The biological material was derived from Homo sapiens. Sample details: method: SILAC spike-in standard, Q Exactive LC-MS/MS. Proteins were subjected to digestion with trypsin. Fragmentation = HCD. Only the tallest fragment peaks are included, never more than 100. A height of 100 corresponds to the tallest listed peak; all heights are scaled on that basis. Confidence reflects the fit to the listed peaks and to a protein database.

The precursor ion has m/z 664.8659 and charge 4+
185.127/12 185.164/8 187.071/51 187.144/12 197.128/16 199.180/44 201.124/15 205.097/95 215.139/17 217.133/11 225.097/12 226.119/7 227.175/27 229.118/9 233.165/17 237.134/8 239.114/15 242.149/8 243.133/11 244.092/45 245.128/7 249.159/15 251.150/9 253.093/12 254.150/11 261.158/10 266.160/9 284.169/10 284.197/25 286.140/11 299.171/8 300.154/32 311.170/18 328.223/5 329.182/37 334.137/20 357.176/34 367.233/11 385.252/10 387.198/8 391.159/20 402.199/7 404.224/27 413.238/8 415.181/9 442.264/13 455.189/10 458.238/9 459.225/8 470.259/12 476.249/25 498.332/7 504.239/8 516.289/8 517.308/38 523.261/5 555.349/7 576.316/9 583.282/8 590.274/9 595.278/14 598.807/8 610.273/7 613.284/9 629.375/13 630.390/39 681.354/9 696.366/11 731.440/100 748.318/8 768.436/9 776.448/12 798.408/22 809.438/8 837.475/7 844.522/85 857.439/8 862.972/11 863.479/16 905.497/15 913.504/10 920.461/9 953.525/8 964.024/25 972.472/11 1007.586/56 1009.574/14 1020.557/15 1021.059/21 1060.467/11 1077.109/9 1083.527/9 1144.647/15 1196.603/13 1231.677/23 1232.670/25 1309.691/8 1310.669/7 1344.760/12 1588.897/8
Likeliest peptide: FGEGIIITTHDKLSHYLTLLTQR
Confidence: confident, 99%
Alternatives: none close
Chemical formula: C121H194N32O35
Bonds covered: 17 of 22
Source protein: Activating signal cointegrator 1 complex subunit 3 (ASCC3, Q8N3C0)
Protein positions: 861-883
Residues whose order the peaks leave open: F1-G2, H10-K12, T21-R23
Fragment ions: {"404.224": "y3", "517.308": "y4", "630.390": "y5", "731.440": "y6", "844.522": "y7", "1007.586": "y8", "1144.647": "y9", "1231.677": "y10", "1344.760": "y11", "862.972": "y14(2+)", "913.504": "y15(2+)", "964.024": "y16(2+)", "1020.557": "y17(2+)", "1077.109": "y18(2+)", "205.097": "b2", "334.137": "b3", "391.159": "b4", "504.239": "b5", "387.198": "y3-NH3", "1232.670": "b22-H2O(2+)", "476.249": "a5", "244.092": "internal GEG", "284.197": "internal GII", "300.154": "internal EGI", "328.223": "internal IIT", "357.176": "internal GEGI", "413.238": "internal EGII", "455.189": "internal TTHD", "863.479": "y14(2+)+i", "1021.059": "y17(2+)+i"}